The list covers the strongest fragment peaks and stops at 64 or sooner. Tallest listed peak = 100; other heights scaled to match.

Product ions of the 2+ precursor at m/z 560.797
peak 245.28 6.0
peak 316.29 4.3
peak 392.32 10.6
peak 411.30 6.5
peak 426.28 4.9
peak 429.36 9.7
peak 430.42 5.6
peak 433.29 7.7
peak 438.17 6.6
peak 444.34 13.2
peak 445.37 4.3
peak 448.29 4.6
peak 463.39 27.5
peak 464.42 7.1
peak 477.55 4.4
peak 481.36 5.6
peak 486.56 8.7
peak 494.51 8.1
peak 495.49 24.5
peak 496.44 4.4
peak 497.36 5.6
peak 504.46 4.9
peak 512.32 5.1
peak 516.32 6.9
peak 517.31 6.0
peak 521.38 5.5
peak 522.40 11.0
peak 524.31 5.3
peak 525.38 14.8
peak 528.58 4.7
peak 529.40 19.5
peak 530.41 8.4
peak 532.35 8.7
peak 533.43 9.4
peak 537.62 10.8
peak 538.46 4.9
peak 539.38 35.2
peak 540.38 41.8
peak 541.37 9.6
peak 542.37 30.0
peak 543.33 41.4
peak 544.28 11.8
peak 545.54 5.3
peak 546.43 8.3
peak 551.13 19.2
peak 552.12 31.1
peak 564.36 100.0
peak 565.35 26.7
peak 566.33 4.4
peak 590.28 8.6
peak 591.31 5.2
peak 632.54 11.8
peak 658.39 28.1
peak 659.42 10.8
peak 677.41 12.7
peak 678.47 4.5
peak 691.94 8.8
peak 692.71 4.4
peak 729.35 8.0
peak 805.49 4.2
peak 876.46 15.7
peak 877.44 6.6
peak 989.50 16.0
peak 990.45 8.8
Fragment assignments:
564.36 → y5
540.38 → b5-NH3
539.38 → b5-H2O
552.12 → precursor-H2O 2+
658.39 → b6
463.39 → y4
565.35 → y5 isotope
989.50 → b9
876.46 → b8
444.34 → b4
677.41 → y6
392.32 → y3
541.37 → b5-NH3 isotope
990.45 → b9 isotope
729.35 → b7
464.42 → y4 isotope
877.44 → b8 isotope
245.28 → y2
426.28 → b4-H2O
678.47 → y6 isotope
316.29 → b3
805.49 → y7
Interpretation: SVEQITAM[+15.9949]LL
Est. probability: 0.99
Not ruled out: none in contention
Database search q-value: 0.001
Neutral mass: 1119.579 Da
Order not shown by the fragments: S1-E3

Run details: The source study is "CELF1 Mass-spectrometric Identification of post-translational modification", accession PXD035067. The biological material was derived from Homo sapiens. Sample conditions: strain: MCF-10A; material: cells, GFP-CELF1 immunoprecipitate gel band; genotype: overexpression of GFP-tagged wild-type CELF1; extract: chymotrypsin digest. The sample was digested using chymotrypsin. MS2 spectra: CID, acquired on Orbitrap Fusion Lumos. Fragment tolerance: 0.5 m/z.